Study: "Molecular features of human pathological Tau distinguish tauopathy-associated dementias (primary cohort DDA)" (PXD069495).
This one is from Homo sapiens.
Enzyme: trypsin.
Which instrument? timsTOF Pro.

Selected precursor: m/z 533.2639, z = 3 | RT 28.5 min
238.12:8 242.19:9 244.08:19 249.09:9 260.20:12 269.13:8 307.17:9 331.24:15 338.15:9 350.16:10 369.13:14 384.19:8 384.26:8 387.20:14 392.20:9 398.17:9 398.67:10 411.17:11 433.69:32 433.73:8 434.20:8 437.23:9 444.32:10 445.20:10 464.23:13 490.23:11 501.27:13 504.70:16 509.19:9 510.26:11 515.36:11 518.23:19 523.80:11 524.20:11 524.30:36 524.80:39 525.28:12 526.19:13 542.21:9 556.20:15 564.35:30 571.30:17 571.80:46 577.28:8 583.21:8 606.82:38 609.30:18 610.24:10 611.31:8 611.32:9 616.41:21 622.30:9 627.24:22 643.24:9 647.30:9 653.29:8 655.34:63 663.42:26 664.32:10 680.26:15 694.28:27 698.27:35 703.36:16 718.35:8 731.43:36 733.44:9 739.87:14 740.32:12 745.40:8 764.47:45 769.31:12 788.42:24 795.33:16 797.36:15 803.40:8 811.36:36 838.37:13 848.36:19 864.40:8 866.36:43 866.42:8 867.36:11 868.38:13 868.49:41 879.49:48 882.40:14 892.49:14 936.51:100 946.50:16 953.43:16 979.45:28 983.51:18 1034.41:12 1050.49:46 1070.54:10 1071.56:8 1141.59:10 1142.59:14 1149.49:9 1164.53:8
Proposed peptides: {"C(pam)NPAASDHDTAIALK": "firm, 99%"}
Mods: propionamide on C1
Monoisotopic mass: 1596.7566 Da
Mass error: +8.3 ppm
Cleavages seen: 12 of 14
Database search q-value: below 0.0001
Species: Homo sapiens
Annotation:
y13^2+: 655.34
y8: 868.49
y12^2+: 606.82
y7: 731.43
y6: 616.41
y9: 983.51
y11^2+: 571.30
y14-H2O^2+: 703.36
y3: 331.24
b3-NH3: 369.13
y2: 260.20
b8: 867.36
y5: 515.36
y10: 1070.54
y4: 444.32
y11: 1141.59
y13^3+: 437.23
b10^2+: 542.21
y2-H2O: 242.19